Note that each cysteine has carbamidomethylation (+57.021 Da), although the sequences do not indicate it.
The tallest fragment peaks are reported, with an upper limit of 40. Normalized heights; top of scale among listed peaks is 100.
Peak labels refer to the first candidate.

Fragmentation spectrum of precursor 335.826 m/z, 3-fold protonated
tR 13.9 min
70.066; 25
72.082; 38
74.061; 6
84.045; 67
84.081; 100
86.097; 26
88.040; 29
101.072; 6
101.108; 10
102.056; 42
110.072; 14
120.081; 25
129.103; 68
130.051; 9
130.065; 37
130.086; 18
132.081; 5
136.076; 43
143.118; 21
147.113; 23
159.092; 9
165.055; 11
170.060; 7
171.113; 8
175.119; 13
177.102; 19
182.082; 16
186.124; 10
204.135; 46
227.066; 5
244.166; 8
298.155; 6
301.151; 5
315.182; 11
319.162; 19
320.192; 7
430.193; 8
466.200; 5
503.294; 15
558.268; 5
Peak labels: 147.11 is y1; 74.06 is y1++; 204.14 is y2; 319.16 is y3; 315.18 is b2; 558.27 is b4; 129.10 is y1-H2O; 130.09 is y1-NH3; 186.12 is y2-H2O; 301.15 is y3-H2O; 430.19 is y4-H2O; 298.16 is b2-NH3; 101.11 is a1; 84.05 is imm E-H2O; 84.08 is imm K-NH3; 88.04 is imm D; 101.07 is imm Q; 102.06 is imm E; 159.09 is imm W
Proposed sequence: KWQDEDGK, probability 0.99
Mods: none | Molecular formula: C43H64N12O16 | Theoretical neutral mass: 1004.4563 Da | Source protein: Large ribosomal subunit protein uL3 (RPL3, P39023) | Location: 136-143 | Stretches of unproven order: K1-W2, Q3-D4

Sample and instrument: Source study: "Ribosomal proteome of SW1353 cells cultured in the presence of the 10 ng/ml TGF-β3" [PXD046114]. Origin (species): Homo sapiens. Conditions of this sample: strain: SW1353; material: isolated ribosomes (cytoplasmic fraction); treatment: control (medium refresh); time: 3 days; medium: DMEM high glucose with 10% fetal calf serum; extract: sucrose cushion ribosome pellet. The protease used was trypsin. The peptides were measured on Q Exactive HF.